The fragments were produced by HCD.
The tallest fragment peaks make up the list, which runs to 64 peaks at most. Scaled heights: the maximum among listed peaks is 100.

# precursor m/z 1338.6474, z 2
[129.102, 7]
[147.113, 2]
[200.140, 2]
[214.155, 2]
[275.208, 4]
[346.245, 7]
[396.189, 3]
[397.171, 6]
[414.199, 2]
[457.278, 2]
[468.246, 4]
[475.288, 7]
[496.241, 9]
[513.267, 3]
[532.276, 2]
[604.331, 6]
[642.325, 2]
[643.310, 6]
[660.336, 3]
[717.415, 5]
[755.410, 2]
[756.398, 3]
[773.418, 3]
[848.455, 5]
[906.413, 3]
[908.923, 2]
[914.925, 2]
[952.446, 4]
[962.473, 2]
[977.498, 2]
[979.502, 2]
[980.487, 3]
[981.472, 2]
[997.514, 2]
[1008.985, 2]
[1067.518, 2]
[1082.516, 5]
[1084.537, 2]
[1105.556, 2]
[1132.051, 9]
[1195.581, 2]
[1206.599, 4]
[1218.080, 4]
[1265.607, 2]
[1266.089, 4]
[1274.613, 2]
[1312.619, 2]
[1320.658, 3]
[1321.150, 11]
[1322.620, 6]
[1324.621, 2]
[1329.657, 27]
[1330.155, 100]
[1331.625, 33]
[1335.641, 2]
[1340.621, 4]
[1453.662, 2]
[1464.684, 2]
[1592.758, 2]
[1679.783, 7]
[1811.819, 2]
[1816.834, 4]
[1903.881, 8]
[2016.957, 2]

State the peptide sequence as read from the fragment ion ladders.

The uncharged mass of the precursor at m/z 1338.6474 (2+) is 2675.280 Da.

Start at 19.018 (water plus a proton) and follow the y series from the C-terminus:
y1 147.113: +128.095 = K
y2 275.208: +128.095 = K
y3 346.245: +71.037 = A
y4 475.288: +129.043 = E
y5 604.331: +129.043 = E
y6 717.415: +113.084 = L/I
y7 848.455: +131.040 = M
y8 977.498: +129.043 = E
y9 1105.556: +128.058 = Q
y10 1206.599: +101.043 = T
y11 1335.641: +129.042 = E
y12 1464.684: +129.043 = E
y13 1592.758: +128.074 = Q
y14 1679.783: +87.025 = S
y15 1816.834: +137.051 = H
y16 1903.881: +87.047 = S
y17 2016.957: +113.076 = L/I
From the last y ion to the whole peptide (MH+): 659.33 = a gap, left open

b series, read from the N-terminus, beginning at a proton (1.007):
b(n) 414.199: +413.192 = a gap, left open
b(n) 513.267: +99.068 = V
b(n) 660.336: +147.069 = F
b(n) 773.418: +113.082 = L/I
b(n) 997.514: +224.096 = a gap (could be H + S, in either order)
b(n) 1084.537: +87.023 = S

Sequence with mass gaps: (413.192 Da)VFLSHSQEETQEMLEEAKK. Read L as L or I.

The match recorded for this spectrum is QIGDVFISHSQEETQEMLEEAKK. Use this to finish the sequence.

QIGD accounts for the 413.192 gap (calc. 413.191).
The whole peptide comes to 2675.275 Da, against 2675.280 measured.

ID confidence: 99%
Fragment matches: 129.102 y1-H2O+, 147.113 y1+, 200.140 internal AK, 214.155 a2+, 275.208 y2+, 346.245 y3+, 396.189 b4-H2O+, 397.171 b4-NH3+, 414.199 b4+, 457.278 y4-H2O+, 475.288 y4+, 496.241 b5-NH3+, 513.267 b5+, 604.331 y5+, 642.325 b6-H2O+, 643.310 b6-NH3+, 660.336 b6+, 717.415 y6+, 755.410 b7-H2O+, 756.398 b7-NH3+, 773.418 b7+, 848.455 y7+, 906.413 b16-NH3++, 908.923 y15++, 914.925 b16++, 952.446 y16++, 977.498 y8+, 979.502 b9-H2O+, 980.487 b9-NH3+, 997.514 b9+, 1008.985 y17++, 1067.518 b10-NH3+, 1082.516 y18++, 1084.537 b10+, 1105.556 y9+, 1132.051 y19++, 1195.581 b11-NH3+, 1206.599 y10+, 1218.080 y21++, 1274.613 y22++, 1324.621 b12-NH3+, 1335.641 y11+, 1453.662 b13-NH3+, 1464.684 y12+, 1592.758 y13+, 1679.783 y14+, 1811.819 b16-NH3+, 1816.834 y15+, 1903.881 y16+, 2016.957 y17+